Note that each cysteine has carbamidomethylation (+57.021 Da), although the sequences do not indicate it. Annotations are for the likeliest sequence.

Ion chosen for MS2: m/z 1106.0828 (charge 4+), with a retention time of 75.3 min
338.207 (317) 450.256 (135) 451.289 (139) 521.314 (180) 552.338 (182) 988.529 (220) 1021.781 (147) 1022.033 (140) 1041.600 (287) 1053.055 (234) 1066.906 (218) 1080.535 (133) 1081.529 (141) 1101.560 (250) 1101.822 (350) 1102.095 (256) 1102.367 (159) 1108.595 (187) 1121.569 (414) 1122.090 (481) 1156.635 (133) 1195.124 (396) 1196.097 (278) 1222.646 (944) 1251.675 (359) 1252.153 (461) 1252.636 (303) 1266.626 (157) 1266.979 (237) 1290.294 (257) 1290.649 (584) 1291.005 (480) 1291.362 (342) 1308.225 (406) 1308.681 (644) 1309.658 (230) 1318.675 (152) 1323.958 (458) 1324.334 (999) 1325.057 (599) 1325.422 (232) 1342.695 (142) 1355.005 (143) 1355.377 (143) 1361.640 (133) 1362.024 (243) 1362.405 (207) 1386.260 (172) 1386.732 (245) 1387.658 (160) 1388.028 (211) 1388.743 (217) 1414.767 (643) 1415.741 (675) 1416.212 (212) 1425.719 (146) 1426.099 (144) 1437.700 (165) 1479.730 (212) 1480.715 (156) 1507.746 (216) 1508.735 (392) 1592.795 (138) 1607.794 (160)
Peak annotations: 1041.600: y9, 521.314: y9^2, 1156.635: y10, 1342.695: y12, 1122.090: y19^2, 1252.153: y21^2, 1308.681: y22^2, 1386.732: y24^2, 1266.979: y33^3, 1290.649: y34^3, 1324.334: y35^3, 1362.024: y36^3, 338.207: b3, 451.289: b4, 552.338: b5, 1108.595: b10, 1222.646: b11, 1479.730: b13, 1592.795: b14, 1355.005: b36^3, 1388.028: b37^3, 1425.719: b38^3, 1101.560: precursor-H2O^4, 1101.822: precursor-NH3^4
Best candidate: [-17.0265]-QLLLTADDRVNPCIGGVILFHETLYEKADDGRPFPQVIK (fairly confident, 90%)
Mods: cyclisation to pyroglutamate on the N-terminus | Chemical formula: C200H314N52O59S | Calculated mass: 4420.2889 Da | Precursor mass error: +3.0 ppm | Explained intensity: 42% | Bond coverage: 18 of 38 | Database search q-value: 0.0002 | Protein match: Fructose-bisphosphate aldolase (Aldoart1, A6ZI46) | Residues: 116-154 | Protein's organism: Mus musculus | Observed mass: 4420.302 Da | Residues whose order the peaks leave open: Q1-L3, D7-V10, P12-C13, G16-V17, L19-F20, H21-K27, A28-D29, G31-Q36

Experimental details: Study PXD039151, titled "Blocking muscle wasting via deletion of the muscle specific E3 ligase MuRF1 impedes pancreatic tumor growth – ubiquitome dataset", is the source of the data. Biological source: Mus musculus. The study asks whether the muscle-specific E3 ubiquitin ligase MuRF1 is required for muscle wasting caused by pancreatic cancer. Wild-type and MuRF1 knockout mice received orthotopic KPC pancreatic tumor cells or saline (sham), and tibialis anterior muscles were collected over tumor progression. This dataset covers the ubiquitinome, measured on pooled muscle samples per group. Sample details: material: tibialis anterior muscle (pooled); extract: diGly (K-ε-GG) ubiquitin remnant peptide enrichment. Digest: trypsin. These are HCD spectra acquired on Orbitrap Fusion Lumos.